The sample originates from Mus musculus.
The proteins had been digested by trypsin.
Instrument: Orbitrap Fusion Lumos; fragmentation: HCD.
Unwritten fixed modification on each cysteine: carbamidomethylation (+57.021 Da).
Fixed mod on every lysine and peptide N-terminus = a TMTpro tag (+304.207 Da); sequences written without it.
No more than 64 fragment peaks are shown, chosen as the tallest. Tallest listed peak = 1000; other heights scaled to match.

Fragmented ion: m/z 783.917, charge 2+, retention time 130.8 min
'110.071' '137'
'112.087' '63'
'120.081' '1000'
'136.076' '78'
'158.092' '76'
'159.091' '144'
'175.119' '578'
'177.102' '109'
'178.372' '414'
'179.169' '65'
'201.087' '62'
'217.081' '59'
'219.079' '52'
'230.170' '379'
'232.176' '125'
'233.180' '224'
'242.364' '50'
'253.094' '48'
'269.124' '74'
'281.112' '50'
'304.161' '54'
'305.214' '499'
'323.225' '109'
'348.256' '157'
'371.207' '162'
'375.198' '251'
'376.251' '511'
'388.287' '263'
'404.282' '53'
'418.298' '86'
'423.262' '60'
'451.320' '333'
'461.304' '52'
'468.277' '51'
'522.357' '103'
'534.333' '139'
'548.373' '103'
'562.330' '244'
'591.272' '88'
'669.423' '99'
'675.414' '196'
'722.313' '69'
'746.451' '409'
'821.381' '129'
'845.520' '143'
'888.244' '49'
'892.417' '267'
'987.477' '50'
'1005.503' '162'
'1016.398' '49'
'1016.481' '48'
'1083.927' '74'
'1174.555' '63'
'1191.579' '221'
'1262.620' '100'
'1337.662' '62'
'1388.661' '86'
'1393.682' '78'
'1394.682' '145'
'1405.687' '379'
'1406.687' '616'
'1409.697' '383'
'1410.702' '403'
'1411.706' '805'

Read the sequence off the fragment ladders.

The neutral mass of the precursor (m/z 783.917, 2+) is 1565.819 Da.

Series: y; read from: C-terminus; start: water plus a proton (19.018):
y1 175.119: +156.101 = R
y2 304.161: +129.042 = E
y3 375.198: +71.037 = A
y5 591.272: +216.074 = maybe D + T, or E + S; order not shown
y6 722.313: +131.041 = M
y7 821.381: +99.068 = V
y8 892.417: +71.036 = A
y9 1005.503: +113.086 = L/I
y10 1191.579: +186.076 = W
The gap from the last y ion to the whole peptide (MH+) is 375.25, which corresponds to A with the terminal +304.21

Series: b; read from: N-terminus; start: a proton (1.007):
b1 376.251: +375.244 = A with the terminal +304.21
b2 562.330: +186.079 = W
b3 675.414: +113.084 = L/I
b4 746.451: +71.037 = A
b5 845.520: +99.069 = V

That gives AWLAVM(216.074 Da)AER; these steps do not settle the rest. L is written for L/I.

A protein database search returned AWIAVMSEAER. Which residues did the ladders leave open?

SE accounts for the 216.074 gap (calc. 216.075).
The whole peptide comes to 1565.820 Da, against 1565.819 measured.

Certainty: 0.99
Peak annotations: imm(R-NH3) 112.087, y1-NH3 158.092, imm(W) 159.091, y1 175.119, y2 304.161, cleaved tag 305.214, a1 348.256, int(WIA) 371.207, y3 375.198, b1 376.251, a2 534.333, b2 562.330, y5 591.272, b3 675.414, y6 722.313, b4 746.451, y7 821.381, b5 845.520, y8 892.417, y9 1005.503, y10-NH3 1174.555, y10 1191.579